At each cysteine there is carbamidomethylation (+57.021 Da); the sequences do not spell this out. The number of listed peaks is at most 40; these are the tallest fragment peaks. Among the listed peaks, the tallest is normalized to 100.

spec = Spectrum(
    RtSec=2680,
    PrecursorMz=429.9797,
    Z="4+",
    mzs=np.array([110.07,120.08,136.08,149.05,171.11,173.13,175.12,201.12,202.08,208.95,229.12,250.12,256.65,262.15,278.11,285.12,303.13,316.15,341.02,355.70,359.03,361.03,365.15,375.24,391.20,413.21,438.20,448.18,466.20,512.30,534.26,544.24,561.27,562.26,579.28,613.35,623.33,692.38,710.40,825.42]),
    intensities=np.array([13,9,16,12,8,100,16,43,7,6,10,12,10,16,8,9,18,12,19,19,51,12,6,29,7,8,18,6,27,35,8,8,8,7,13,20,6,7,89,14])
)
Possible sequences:
1. TSNYLISLDPTHLSR (very high)
Modifications: none | Bonds covered: 10 of 14 | Protein match: Tubby-related protein 2 (TULP2, O00295) | Organism: Homo sapiens
Peaks accounted for:
- 110.07: imm H
- 136.08: imm Y
- 173.13: int(IS-28)
- 175.12: y1
- 201.12: int(IS)
- 202.08: int(SN)
- 229.12: int(LD)
- 250.12: int(NY-28)
- 256.65: y4^2+
- 262.15: y2
- 278.11: int(NY)
- 285.12: b3-18
- 303.13: b3
- 316.15: int(SLD)
- 355.70: y6^2+
- 365.15: int(SNY)
- 375.24: y3
- 391.20: int(NYL)
- 413.21: y7^2+
- 438.20: a4
- 448.18: b4-18
- 466.20: b4
- 512.30: y4
- 561.27: b5-18
- 562.26: b5-17
- 579.28: b5
- 613.35: y5
- 692.38: y6-18
- 710.40: y6
- 825.42: y7

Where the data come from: Source organism: Homo sapiens. The peptides result from digestion with trypsin. The spectra were recorded with HCD fragmentation.